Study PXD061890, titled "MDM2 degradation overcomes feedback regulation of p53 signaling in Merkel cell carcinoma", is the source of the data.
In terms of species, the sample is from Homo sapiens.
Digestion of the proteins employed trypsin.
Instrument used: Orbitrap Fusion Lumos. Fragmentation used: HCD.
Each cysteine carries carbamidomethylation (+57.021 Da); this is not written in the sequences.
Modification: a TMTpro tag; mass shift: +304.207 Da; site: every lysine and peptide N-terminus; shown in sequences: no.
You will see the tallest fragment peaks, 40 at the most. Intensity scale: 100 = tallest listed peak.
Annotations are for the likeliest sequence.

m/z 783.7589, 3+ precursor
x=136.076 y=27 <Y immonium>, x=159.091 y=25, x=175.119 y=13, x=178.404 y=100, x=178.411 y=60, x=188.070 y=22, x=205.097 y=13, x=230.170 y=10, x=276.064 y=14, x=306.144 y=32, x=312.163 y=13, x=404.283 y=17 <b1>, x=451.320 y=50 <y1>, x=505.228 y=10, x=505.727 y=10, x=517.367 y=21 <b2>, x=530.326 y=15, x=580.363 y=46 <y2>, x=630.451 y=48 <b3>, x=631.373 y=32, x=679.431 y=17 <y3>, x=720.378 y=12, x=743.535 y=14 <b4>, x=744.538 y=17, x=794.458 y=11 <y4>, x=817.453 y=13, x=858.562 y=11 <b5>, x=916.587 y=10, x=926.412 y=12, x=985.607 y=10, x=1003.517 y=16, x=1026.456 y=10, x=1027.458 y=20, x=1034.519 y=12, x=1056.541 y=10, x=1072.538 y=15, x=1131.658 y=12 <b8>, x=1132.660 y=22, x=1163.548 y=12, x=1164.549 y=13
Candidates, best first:
1) VILLDGSEYTCDVEK (0.99)
Modifications: only the fixed ones
Monoisotopic mass: 2348.2431 Da
Precursor error: +5.0 ppm
Bonds covered: 10 of 14
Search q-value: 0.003
From protein: Band 4.1-like protein 3 (EPB41L3, Q9Y2J2)
Location: 114-128
Species: Homo sapiens
Neutral mass: 2348.255 Da